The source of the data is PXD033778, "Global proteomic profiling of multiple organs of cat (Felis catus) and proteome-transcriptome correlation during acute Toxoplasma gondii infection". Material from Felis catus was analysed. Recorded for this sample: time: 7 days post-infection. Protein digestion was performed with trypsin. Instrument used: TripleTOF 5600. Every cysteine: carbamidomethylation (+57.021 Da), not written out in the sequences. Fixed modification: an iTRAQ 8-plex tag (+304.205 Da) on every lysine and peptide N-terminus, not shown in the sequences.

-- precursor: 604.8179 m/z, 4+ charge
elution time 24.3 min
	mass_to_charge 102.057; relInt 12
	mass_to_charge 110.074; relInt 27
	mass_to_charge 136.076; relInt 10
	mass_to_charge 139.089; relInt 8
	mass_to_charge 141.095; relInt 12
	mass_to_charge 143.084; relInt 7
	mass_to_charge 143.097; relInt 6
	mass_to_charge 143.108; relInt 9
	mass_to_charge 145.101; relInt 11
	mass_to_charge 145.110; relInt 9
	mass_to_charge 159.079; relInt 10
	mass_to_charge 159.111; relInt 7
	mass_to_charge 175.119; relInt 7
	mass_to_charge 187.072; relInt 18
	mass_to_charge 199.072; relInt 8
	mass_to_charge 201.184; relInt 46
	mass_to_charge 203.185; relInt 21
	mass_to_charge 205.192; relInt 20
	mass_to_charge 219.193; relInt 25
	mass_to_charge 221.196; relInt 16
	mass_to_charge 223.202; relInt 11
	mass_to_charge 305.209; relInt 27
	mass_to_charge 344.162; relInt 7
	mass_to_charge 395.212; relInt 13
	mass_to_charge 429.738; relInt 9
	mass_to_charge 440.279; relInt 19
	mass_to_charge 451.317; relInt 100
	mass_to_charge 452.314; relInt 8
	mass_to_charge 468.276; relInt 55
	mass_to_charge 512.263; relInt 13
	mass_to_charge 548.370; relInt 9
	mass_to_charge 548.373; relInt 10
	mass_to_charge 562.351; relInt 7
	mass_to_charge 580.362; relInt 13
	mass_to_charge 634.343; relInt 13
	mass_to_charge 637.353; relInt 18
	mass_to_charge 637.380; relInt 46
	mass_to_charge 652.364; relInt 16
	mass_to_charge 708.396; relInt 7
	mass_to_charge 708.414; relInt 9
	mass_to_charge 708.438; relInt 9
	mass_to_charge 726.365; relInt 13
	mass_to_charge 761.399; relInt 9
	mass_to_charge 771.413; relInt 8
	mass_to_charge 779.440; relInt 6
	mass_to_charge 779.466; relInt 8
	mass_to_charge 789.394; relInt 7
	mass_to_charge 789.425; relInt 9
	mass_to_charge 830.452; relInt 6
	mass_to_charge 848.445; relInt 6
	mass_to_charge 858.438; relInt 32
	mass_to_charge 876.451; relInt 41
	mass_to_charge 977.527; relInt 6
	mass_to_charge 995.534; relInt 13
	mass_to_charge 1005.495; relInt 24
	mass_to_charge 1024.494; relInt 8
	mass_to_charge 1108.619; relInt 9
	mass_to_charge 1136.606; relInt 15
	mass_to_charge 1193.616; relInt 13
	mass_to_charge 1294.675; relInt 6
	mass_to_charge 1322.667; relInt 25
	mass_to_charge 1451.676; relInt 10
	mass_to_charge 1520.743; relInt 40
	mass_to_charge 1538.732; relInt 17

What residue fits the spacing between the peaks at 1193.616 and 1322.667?
Delta = 129.051; match: glutamate (E) (residue mass 129.043).

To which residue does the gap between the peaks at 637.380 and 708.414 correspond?
Gap: 71.034 | Match: alanine (A) | Residue mass: 71.037

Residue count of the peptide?
17 residues in total.

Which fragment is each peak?
451.317 y1 +K
580.362 y2 +E
637.380 y3 +G
708.414 y4 +A
779.466 y5 +A
468.276 b1 +Y
652.364 b3 +PS
789.425 b4 +H
395.212 b4^2
876.451 b5 +S
512.263 b6^2 +F
1136.606 b7 +I
1193.616 b8 +G
1322.667 b9 +E
726.365 b10^2 +E
1538.732 b11 +S
562.351 y2-H2O
634.343 b3-H2O
771.413 b4-H2O
858.438 b5-H2O
1005.495 b6-H2O
1520.743 b11-H2O
440.279 a1
1294.675 a9
187.072 GE internal
110.074 Imm-H
136.076 Imm-Y

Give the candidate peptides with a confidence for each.
YPSHSFIGEESVAAGEK
Estimated probability: 0.99
Also possible: n/a

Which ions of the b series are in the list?
b1, b3, b4, b5, b6, b7, b8, b9, b10 and b11.

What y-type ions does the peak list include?
y1, y2, y3, y4 and y5.

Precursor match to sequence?
m/z calculated: 604.8206. Resulting error: -4.4 ppm.